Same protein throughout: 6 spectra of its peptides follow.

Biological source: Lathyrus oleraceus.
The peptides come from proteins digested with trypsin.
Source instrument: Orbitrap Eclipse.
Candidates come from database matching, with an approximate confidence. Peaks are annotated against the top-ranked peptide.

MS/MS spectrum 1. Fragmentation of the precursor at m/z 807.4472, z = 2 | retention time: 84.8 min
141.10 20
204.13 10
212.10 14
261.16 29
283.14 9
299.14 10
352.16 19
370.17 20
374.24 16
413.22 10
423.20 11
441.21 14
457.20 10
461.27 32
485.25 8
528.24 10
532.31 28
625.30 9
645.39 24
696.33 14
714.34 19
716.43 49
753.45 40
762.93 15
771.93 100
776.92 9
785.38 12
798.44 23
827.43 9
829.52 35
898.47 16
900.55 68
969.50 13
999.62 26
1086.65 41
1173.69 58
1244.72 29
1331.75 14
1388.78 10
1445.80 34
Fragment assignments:
204.13	y2
261.16	y3
374.24	y4
461.27	y5
532.31	y6
645.39	y7
716.43	y8
829.52	y9
900.55	y10
999.62	y11
1086.65	y12
1173.69	y13
1244.72	y14
1331.75	y15
1388.78	y16
1445.80	y17
771.93	y18²⁺
283.14	b4
370.17	b5
441.21	b6
528.24	b7
714.34	b9
785.38	b10
898.47	b11
969.50	b12
762.93	y18-H2O²⁺
352.16	b5-H2O
423.20	b6-H2O
696.33	b9-H2O
141.10	a2
413.22	a6
798.44	prec-H2O²⁺
212.10	int PGG
299.14	int PGGS
457.20	int PGGSAS
First choice: APGGSASSVAIALASLGGK (99%)

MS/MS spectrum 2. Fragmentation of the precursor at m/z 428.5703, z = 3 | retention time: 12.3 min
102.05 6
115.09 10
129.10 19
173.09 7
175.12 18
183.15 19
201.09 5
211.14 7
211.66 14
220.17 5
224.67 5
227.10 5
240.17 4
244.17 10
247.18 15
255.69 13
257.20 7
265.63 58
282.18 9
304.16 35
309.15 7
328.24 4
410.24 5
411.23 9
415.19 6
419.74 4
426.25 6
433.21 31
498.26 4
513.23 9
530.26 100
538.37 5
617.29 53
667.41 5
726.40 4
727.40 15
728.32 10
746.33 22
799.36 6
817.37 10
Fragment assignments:
175.12	y1
304.16	y2
433.21	y3
530.26	y4
265.63	y4²⁺
617.29	y5
309.15	y5²⁺
746.33	y6
817.37	y7
257.20	b2
129.10	b2²⁺
538.37	b5
667.41	b6
415.19	y3-H2O
513.23	y4-NH3
728.32	y6-H2O
799.36	y7-H2O
240.17	b2-NH3
173.09	int AE-CO
183.15	int PI-CO
201.09	int AE
211.14	int PI
227.10	int PE
282.18	int PIA
411.23	int PIAE
498.26	int PIAES
102.05	Imm-E
First choice: KKPIAESPEER (99%)

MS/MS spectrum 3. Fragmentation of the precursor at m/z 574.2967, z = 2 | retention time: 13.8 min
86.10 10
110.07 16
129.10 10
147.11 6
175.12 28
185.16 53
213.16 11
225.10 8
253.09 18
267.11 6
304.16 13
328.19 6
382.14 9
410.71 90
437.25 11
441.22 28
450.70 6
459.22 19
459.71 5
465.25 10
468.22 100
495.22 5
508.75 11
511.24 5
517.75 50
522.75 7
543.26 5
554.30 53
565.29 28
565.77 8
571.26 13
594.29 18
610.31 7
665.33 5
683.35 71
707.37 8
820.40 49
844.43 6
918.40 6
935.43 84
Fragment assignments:
175.12	y1
304.16	y2
441.22	y3
554.30	y4
683.35	y5
820.40	y6
410.71	y6²⁺
935.43	y7
468.22	y7²⁺
517.75	y8²⁺
213.16	b2
328.19	b3
465.25	b4
594.29	b5
707.37	b6
844.43	b7
665.33	y5-H2O
918.40	y7-NH3
459.22	y7-H2O²⁺
459.71	y7-NH3²⁺
508.75	y8-H2O²⁺
185.16	a2
437.25	a4
565.29	prec-H2O²⁺
225.10	int DH-CO
253.09	int DH
267.11	int HE
382.14	int DHE
495.22	int DHEL
86.10	Imm-L/I
110.07	Imm-H
First choice: LVDHELHER (99%)

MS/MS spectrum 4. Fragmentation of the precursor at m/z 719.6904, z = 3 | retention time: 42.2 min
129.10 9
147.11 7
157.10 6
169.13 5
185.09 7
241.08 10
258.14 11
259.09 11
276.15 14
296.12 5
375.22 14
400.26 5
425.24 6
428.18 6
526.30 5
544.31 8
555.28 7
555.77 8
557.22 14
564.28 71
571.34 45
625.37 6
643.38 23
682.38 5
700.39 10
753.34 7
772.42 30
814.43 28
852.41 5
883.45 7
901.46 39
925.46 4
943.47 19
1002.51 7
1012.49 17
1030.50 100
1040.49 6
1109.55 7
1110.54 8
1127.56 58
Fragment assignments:
147.11	y1
276.15	y2
375.22	y3
571.34	y5
700.39	y6
814.43	y7
943.47	y8
400.26	b4
544.31	b6
643.38	b7
772.42	b8
901.46	b9
1030.50	b10
1127.56	b11
564.28	b11²⁺
129.10	y1-H2O
258.14	y2-H2O
682.38	y6-H2O
925.46	y8-H2O
526.30	b6-H2O
625.37	b7-H2O
883.45	b9-H2O
1012.49	b10-H2O
1109.55	b11-H2O
1110.54	b11-NH3
555.28	b11-H2O²⁺
555.77	b11-NH3²⁺
1002.51	a10
157.10	int PS-CO
185.09	int PS
241.08	int EE-H2O
259.09	int EE
425.24	int EPVV
428.18	int PSEN
557.22	int PSENE
First choice: KASLGSVEEEPSENEPVVEK (99%)

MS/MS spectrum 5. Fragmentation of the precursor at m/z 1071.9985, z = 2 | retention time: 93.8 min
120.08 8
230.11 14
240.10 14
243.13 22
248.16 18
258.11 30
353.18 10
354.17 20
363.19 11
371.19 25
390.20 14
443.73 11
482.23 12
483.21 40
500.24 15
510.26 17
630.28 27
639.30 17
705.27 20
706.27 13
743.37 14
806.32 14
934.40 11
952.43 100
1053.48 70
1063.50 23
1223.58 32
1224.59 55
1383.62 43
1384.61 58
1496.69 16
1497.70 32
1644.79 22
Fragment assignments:
248.16	y2
363.19	y3
510.26	y4
639.30	y5
952.43	y8
1053.48	y9
1223.58	y11
1383.62	y12
1496.69	y13
258.11	b2
371.19	b3
500.24	b4
240.10	b2-H2O
353.18	b3-H2O
354.17	b3-NH3
482.23	b4-H2O
483.21	b4-NH3
630.28	b5-NH3
743.37	b6-NH3
230.11	a2
243.13	int EL
390.20	int LEF
705.27	int PSEEFD
120.08	Imm-F
1384.61	y12 M+1
First choice: QELEFLC(+57.02)GITPSEEFDTK (99%)

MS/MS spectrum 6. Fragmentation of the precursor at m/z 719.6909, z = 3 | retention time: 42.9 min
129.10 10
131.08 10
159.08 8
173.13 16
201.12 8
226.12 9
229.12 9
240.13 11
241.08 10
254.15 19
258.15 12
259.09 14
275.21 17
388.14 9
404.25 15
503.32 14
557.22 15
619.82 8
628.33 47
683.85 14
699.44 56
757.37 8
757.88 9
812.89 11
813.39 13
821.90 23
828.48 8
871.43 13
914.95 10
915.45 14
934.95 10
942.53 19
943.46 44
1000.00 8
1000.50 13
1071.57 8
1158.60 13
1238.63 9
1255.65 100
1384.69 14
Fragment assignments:
275.21	y2
404.25	y3
503.32	y4
699.44	y6
828.48	y7
942.53	y8
1071.57	y9
1158.60	y10
1255.65	y11
628.33	y11²⁺
1384.69	y12
757.37	y13²⁺
821.90	y14²⁺
871.43	y15²⁺
914.95	y16²⁺
943.46	y17²⁺
1000.00	y18²⁺
159.08	b2
129.10	y1-H2O
1238.63	y11-NH3
619.82	y11-NH3²⁺
683.85	y12-H2O²⁺
812.89	y14-H2O²⁺
813.39	y14-NH3²⁺
934.95	y17-NH3²⁺
254.15	b3-H2O
131.08	a2
173.13	int SL-CO
201.12	int SL
229.12	int VE
240.13	int EK-H2O
241.08	int EE-H2O
258.15	int EK
259.09	int EE
388.14	int EEE
557.22	int PSENE
757.88	y13²⁺ M+1
915.45	y16²⁺ M+1
1000.50	y18²⁺ M+1
First choice: ASLGSVEEEPSENEPVVEKK (99%)

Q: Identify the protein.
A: Fructokinase-like 2 (KIW84_023860, A0A9D4YIK8, Pisum sativum).

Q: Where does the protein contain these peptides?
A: KASLGSVEEEPSENEPVVEK (49-68), ASLGSVEEEPSENEPVVEKK (50-69), KKPIAESPEER (90-100), LVDHELHER (237-245), APGGSASSVAIALASLGGK (259-277), QELEFLCGITPSEEFDTK (422-439).

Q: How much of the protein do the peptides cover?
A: They cover 13% of the protein, 78 of its 590 residues.